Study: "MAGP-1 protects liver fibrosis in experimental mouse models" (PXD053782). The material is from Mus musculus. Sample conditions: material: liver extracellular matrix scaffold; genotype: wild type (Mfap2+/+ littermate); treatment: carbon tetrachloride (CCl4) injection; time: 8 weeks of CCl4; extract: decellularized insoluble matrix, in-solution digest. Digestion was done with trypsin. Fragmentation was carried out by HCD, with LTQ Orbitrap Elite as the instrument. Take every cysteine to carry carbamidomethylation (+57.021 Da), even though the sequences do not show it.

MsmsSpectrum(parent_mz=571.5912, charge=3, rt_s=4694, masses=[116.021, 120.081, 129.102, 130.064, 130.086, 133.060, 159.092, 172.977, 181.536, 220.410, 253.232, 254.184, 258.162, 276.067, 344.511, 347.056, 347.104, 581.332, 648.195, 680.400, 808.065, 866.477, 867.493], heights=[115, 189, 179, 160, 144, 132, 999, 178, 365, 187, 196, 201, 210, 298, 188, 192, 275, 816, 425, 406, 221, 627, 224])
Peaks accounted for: 581.332 y5 | 680.400 y6 +V | 866.477 y7 +W | 276.067 b2 +DC | 648.195 b6 | 129.102 y1-H2O | 130.086 y1-NH3 | 347.104 CGE internal | 120.081 Imm-F | 159.092 Imm-W
Candidate sequences: {"DCGEDAAQWVSSFLK": 0.90}
Mods: only the fixed ones
Molecular formula: C74H109N19O26S
Monoisotopic mass: 1711.7512 Da
Mass error: +0.3 ppm
Protein: Mitochondrial amidoxime-reducing component 1 (Mtarc1, Q9CW42)
Position in protein: 163-177
Taxon: Mus musculus
Stretches of unproven order: D1-C2, G3-A6, A7-Q8, S11-K15